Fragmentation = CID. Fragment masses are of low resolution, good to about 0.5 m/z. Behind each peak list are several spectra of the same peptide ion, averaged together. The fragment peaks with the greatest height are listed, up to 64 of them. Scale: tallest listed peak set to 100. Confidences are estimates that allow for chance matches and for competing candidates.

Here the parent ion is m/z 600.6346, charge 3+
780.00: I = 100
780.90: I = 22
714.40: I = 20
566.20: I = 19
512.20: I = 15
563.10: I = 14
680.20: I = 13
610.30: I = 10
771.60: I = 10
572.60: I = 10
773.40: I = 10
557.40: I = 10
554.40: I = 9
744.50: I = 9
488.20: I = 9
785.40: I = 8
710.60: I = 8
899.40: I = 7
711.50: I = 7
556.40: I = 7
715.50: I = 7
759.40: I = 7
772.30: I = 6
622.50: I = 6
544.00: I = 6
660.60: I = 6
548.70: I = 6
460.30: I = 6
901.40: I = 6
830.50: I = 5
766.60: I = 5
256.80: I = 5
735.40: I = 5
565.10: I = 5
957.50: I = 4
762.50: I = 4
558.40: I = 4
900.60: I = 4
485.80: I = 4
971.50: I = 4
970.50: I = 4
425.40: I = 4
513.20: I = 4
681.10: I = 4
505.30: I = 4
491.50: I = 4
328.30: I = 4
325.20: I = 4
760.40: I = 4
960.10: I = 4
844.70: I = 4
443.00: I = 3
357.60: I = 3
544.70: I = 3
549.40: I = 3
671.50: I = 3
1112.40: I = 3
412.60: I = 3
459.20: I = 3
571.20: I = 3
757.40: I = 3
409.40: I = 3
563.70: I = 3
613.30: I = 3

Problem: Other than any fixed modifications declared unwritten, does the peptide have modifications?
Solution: No reportable modification.

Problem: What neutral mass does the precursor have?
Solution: 1798.882 Da; that is (m/z − 1.00728) times 3.

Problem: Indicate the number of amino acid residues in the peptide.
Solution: It has 17 residues.

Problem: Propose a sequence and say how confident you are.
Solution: LKAEDMAAANAMASHLR (0.99)

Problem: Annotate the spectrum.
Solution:
714.40: y6
785.40: y7
899.40: y8
970.50: y9
485.80: y9++
622.50: y12++
744.50: y14++
780.00: y15++
563.10: y16+++
557.40: b5
759.40: b7
830.50: b8
901.40: b9
512.20: y4 or y10-H2O++
558.40: b5 iso1
715.50: y6 iso1
760.40: b7 iso1
900.60: y8 iso1

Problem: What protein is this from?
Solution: Cysteine--tRNA ligase (cysS, P21888), residues 369 to 385.

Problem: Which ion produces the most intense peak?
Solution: That's y15++ at m/z 780.00, in other words the last 15 residues (AEDMAAANAMASHLR), charge 2+.

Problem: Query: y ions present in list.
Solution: y6, y7, y8, y9, y12, y14, y15 and y16.